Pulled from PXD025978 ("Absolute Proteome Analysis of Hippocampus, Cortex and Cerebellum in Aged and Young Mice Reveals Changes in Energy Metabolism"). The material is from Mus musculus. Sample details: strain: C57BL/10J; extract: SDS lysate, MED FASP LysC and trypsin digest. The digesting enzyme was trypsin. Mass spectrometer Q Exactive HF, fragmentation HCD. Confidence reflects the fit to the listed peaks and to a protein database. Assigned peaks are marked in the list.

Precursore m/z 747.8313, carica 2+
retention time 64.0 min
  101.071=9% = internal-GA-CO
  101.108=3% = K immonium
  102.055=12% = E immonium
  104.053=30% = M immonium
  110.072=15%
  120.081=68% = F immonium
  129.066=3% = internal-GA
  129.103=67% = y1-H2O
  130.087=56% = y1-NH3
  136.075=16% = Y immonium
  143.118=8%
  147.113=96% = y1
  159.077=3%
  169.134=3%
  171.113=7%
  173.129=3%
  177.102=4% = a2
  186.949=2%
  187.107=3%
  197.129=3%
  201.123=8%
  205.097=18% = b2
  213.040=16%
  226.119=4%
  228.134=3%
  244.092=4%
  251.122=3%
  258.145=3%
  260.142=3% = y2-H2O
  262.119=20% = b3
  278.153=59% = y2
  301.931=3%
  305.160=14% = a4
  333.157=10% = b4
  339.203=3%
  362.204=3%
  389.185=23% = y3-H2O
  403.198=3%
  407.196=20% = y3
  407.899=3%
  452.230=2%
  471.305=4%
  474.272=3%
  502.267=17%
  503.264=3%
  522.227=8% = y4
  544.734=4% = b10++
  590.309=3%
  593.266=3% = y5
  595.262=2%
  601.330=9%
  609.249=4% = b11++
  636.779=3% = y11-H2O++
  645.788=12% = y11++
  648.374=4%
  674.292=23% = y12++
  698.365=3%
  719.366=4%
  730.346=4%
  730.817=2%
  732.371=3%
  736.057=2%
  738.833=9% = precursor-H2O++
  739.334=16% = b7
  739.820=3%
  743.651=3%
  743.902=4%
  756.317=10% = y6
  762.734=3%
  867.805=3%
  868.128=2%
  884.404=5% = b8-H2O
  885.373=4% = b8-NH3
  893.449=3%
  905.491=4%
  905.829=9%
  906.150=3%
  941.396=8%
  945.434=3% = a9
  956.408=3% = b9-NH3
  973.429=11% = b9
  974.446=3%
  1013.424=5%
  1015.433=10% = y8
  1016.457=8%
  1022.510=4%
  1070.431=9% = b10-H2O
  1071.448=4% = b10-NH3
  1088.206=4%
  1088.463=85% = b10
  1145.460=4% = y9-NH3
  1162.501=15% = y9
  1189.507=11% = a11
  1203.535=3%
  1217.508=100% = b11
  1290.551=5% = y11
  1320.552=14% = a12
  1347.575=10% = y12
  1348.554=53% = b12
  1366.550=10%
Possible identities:
1. FGGAFCRYADEMK 99%
Mods: none; Formula: C66H95N17O19S2; Monoisotopic mass: 1493.6432 Da; Matched intensity: 79%; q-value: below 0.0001; Protein match: Transcriptional regulator protein Pur-beta (Purb, O35295); Organism: Mus musculus; Neutral mass: 1493.648 Da; Residues the ladder does not order: C6-R7